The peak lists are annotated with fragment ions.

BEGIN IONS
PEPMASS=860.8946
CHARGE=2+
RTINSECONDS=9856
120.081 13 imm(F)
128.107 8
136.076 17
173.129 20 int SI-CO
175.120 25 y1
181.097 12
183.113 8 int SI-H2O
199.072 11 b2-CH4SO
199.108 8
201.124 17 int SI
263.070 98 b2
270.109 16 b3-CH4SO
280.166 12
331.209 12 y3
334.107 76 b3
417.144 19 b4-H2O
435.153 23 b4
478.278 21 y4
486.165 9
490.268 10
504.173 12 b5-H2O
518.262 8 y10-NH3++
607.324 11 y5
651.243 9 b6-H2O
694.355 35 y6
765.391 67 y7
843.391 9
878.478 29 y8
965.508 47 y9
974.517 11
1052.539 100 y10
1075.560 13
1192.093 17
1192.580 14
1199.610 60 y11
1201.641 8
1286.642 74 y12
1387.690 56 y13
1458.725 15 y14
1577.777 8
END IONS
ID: M(+15.99)DATSFSSIASEFGVR 99%
Mods: oxidation on M1
Precursor error: -1.6 ppm
Bonds covered: 13 of 15
From protein: Protein disulfide-isomerase TMX3 (TMX3, A0A8V0X9Y3)
Residues whose order the peaks leave open: M1-D2, G14-V15

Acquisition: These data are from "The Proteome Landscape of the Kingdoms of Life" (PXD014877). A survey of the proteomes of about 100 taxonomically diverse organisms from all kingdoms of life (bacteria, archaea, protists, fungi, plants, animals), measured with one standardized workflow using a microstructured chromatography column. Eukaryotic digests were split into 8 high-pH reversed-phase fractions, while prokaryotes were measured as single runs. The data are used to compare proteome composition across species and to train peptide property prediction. Experimental condition: organism: Gallus gallus; fraction: high-pH fraction 7. Proteins were proteolysed with trypsin. Note that the data were acquired on Q Exactive with HCD fragmentation.